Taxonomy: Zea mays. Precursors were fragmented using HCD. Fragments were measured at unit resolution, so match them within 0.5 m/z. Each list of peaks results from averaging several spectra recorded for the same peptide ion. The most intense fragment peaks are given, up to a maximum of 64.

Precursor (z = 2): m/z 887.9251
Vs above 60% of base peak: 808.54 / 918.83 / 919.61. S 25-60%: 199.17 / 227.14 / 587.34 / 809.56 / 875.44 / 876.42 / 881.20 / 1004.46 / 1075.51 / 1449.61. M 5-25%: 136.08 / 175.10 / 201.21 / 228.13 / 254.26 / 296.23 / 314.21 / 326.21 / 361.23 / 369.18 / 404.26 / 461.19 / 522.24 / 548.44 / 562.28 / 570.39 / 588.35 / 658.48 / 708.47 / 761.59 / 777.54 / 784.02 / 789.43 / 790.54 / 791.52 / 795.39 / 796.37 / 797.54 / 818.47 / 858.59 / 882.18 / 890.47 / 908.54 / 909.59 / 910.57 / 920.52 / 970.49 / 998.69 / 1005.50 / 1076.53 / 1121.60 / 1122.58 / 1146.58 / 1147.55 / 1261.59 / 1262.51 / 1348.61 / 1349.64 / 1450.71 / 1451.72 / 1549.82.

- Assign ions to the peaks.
  y1 175.10 | a2 199.17 | b2 227.14 | b3 326.21 | y2 361.23 | y4-NH3 570.39 | y4 587.34 | y4 isotope 588.35 | y5 658.48 | y6 818.47 | y7 875.44 | y7 isotope 876.42 | y8 1004.46 | y8 isotope 1005.50 | y9 1075.51 | y9 isotope 1076.53 | y10 1146.58 | y11 1261.59 | y11 isotope 1262.51 | y12 1348.61 | y12 isotope 1349.64 | y13 1449.61 | y13 isotope 1450.71

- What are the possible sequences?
  ILVTSDAAEGC[+57.0215]APEWR (prob. 0.99)

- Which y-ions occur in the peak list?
  y1, y2, y4, y5, y6, y7, y8, y9, y10, y11, y12 and y13.